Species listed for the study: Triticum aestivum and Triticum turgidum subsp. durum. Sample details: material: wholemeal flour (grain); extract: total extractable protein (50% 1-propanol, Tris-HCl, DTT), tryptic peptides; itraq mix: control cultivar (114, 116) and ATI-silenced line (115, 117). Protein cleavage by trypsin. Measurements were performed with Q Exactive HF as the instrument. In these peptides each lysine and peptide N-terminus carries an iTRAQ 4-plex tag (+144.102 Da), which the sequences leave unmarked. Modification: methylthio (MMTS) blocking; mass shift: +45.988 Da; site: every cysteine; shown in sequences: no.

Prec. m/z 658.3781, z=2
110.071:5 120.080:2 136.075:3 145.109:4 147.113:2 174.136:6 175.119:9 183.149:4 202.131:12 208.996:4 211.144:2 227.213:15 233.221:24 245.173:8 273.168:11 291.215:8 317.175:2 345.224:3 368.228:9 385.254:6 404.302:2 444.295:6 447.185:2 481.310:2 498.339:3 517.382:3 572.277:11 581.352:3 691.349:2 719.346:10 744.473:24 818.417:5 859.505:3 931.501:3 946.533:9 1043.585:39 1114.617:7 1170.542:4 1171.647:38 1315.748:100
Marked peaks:
175.119: y1 +R
385.254: y3 +PI
498.339: y4 +L
744.473: y6 +FV
859.505: y7 +D
946.533: y8 +S
1043.585: y9 +P
1114.617: y10 +A
202.131: b1 +G
273.168: b2 +A
572.277: b5 +PSD
719.346: b6 +F
818.417: b7 +V
931.501: b8 +L
368.228: y3-NH3
481.310: y4-NH3
174.136: a1
245.173: a2
691.349: a6
1315.748: prec
183.149: int. LP-CO
211.144: int. LP
447.185: int. PSDF
120.080: immonium F
145.109: tag ion
Candidate: GAPSDFVLPIR 99%
Modifications: only the fixed ones; Chemical formula: C58[13C]3H98N15[15N]O16; Precursor error: -0.1 ppm; Matched intensity: 71%; Backbone bonds with an ion: 9 of 10; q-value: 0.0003; Neutral mass: 1314.742 Da; Order not shown by the fragments: P9-I10